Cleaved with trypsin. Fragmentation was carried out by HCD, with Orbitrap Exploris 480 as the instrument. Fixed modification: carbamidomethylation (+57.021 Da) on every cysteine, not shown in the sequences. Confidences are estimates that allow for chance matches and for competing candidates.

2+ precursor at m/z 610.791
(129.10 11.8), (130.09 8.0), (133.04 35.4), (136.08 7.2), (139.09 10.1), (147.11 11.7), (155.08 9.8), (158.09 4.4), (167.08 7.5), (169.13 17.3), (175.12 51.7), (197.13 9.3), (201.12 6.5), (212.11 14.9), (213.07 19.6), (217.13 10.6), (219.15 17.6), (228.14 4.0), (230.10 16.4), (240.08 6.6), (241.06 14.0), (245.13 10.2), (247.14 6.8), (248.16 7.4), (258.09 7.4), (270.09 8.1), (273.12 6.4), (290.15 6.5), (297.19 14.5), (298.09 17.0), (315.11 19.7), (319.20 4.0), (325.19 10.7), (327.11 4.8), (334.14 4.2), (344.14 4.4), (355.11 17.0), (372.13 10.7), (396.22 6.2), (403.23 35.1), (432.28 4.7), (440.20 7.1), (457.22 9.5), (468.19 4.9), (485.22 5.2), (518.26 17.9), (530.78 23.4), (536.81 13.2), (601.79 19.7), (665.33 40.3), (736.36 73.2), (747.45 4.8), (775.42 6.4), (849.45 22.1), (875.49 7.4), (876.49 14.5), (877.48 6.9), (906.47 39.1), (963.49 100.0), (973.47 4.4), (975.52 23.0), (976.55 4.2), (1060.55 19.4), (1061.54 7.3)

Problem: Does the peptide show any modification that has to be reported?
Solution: No reportable modification.

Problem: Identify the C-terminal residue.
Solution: Arginine, i.e. R.

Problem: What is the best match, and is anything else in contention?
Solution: {"CPGGLAFDIDR": "99%"}

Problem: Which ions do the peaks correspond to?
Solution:
175.12,y1
290.15,y2
403.23,y3
518.26,y4
665.33,y5
736.36,y6
849.45,y7
906.47,y8
963.49,y9
1060.55,y10
530.78,y10^2+
258.09,b2
315.11,b3
372.13,b4
485.22,b5
158.09,y1-NH3
273.12,y2-NH3
240.08,b2-H2O
133.04,a1
230.10,a2
344.14,a4
601.79,parent-H2O^2+
155.08,int. PG
212.11,int. PGG
228.14,int. GGL
325.19,int. PGGL
334.14,int. AFD
396.22,int. PGGLA

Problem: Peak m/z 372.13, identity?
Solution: mz=372.13; ion=b4; description=the first 4 residues (CPGG), charge 1+

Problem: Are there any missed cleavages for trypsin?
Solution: None present.

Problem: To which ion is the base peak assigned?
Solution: The peak at m/z 963.49 comes from y9, that is, the last 9 residues (GGLAFDIDR), charge 1+.

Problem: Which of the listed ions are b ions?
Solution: b2, b3, b4 and b5.